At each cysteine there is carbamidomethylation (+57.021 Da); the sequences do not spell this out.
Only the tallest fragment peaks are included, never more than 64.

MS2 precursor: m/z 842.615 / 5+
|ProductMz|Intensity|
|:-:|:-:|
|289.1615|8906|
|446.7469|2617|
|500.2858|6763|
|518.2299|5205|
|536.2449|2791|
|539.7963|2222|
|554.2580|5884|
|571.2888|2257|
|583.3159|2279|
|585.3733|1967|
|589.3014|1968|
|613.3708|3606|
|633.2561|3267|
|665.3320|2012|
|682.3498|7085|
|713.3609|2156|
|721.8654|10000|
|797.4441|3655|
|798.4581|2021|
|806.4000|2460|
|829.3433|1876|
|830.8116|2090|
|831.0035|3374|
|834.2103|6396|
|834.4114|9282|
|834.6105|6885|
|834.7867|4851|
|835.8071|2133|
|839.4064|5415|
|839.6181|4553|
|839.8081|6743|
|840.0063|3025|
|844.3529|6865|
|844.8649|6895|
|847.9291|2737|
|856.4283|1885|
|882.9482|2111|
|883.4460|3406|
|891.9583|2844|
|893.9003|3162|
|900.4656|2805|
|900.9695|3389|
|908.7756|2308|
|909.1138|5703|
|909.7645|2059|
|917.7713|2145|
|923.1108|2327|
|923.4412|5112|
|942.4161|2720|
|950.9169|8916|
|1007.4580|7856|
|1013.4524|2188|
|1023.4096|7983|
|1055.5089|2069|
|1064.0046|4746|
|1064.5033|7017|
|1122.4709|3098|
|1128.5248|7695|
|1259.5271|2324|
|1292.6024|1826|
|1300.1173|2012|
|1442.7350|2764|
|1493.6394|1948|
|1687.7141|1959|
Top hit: HDTSLKPISVSYNPATAK[Carbamyl]EIINVGHSFHVNFEDNDNR, confident, 99%
Monoisotopic mass: 4208.0311 Da
Share of listed intensity explained: 57%
From protein: Carbonic anhydrase 1 (CA1, P00915)
Protein positions: 41-77
Measured neutral mass: 4208.039 Da
Assignments: 289.1615 -> y2 | 518.2299 -> y4 | 633.2561 -> y5 | 1023.4096 -> y8 | 1122.4709 -> y9 | 1259.5271 -> y10 | 1493.6394 -> y12 | 1687.7141 -> y14 | 844.3529 -> y14^2 | 893.9003 -> y15^2 | 950.9169 -> y16^2 | 1007.4580 -> y17^2 | 1064.0046 -> y18^2 | 1128.5248 -> y19^2 | 1300.1173 -> y22^2 | 923.1108 -> y24^3 | 554.2580 -> b5 | 682.3498 -> b6 | 446.7469 -> b8^2 | 539.7963 -> b10^2 | 583.3159 -> b11^2 | 1442.7350 -> b13 | 721.8654 -> b13^2 | 856.4283 -> b16^2 | 571.2888 -> b16^3 | 891.9583 -> b17^2 | 942.4161 -> y16-NH3^2 | 536.2449 -> b5-H2O | 665.3320 -> b6-NH3 | 713.3609 -> b13-NH3^2 | 847.9291 -> b16-NH3^2 | 882.9482 -> b17-H2O^2 | 883.4460 -> b17-NH3^2 | 923.4412 -> y24^3 M+1 | 1064.5033 -> y18^2 M+1

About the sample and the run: The sample originates from Homo sapiens. Sample conditions: strain: LoVo. Proteins were proteolysed with trypsin. The peptide ions were fragmented by HCD.